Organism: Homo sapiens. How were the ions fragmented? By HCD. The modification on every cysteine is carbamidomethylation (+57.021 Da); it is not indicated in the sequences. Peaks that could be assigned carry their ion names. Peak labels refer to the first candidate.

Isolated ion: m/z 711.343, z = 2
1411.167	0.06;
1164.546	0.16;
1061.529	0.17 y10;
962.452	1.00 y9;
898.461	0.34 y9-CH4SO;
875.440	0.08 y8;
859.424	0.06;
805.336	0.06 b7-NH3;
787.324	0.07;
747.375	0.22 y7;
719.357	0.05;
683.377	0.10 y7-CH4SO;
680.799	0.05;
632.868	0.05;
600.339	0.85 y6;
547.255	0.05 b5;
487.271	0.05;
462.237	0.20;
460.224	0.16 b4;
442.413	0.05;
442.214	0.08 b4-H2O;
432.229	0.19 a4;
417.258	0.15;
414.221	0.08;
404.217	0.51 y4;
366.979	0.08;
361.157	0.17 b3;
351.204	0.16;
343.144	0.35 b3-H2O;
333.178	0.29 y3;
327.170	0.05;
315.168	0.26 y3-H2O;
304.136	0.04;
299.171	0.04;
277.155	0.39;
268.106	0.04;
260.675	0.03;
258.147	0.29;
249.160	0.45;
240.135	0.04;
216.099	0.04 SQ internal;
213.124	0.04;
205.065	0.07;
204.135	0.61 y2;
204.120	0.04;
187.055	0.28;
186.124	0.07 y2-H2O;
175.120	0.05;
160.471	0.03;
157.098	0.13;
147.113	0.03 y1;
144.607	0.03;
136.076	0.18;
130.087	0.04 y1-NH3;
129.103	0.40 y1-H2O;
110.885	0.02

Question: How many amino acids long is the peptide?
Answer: 13 amino acid residues.

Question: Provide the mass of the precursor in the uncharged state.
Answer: Neutral mass: 1420.671 Da; formula: (m/z − 1.00728) × 2.

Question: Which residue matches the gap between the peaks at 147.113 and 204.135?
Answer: Between the peaks lies a gap of 57.022, matching glycine (G), for which the residue mass is 57.021.

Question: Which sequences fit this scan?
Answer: VTCVSQM[Oxidation]PVAEGK - 99%

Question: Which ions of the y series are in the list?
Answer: y1, y2, y3, y4, y6, y7, y8, y9 and y10.